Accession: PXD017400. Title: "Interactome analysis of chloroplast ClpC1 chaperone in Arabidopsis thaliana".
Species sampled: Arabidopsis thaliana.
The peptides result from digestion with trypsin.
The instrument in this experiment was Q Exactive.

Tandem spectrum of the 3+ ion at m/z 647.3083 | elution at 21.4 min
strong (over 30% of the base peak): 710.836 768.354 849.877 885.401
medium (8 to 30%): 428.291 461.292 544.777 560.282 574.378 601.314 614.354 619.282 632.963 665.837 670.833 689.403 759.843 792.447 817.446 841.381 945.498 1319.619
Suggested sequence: GLAYDTSDD(cam)QQDITRGK
Estimated confidence: 0.35
Other candidates: GLAYDTSD(cam)DQQDITRGK (confidence 0.35); something unlisted (confidence 0.30)
The peaks do not settle the modification site.
Neutral mass: 1938.903 Da
Explained peaks (top candidate):
768.354  y13^2
849.877  y14^2
885.401  y15^2
710.836  y12^2
1319.619  y11
574.378  y5
817.446  y7
841.381  y14-NH3^2
945.498  y8
759.843  y13-NH3^2
689.403  y6